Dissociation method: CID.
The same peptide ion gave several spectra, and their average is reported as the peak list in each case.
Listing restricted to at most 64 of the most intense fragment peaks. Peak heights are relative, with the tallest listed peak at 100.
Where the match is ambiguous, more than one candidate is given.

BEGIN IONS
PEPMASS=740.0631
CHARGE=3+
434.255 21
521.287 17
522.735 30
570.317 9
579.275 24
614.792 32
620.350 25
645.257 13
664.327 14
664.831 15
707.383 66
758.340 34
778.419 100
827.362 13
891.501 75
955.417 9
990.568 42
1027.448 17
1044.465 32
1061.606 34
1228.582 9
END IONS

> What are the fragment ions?
ion	m/z
y4+	434.255
y5+	521.287
y6+	620.350
y7+	707.383
y8+	778.419
y9+	891.501
y10+	990.568
y11+	1061.606
b5+	645.257
b6+	758.340
b9+	1044.465
b11+	1228.582
b7-H2O+	827.362
b8-H2O+	955.417

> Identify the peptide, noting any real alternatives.
- EQLC(+57.02)NISQALAVLASVSSVTK - 0.99

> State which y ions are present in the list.
y4, y5, y6, y7, y8, y9, y10 and y11.

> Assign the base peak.
It is y8+ at m/z 778.419: the last 8 residues (ASVSSVTK), charge 1+.

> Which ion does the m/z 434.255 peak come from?
That peak, m/z 434.255, is y4+: the last 4 residues (SVTK), charge 1+.

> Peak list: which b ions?
b5, b6, b9 and b11.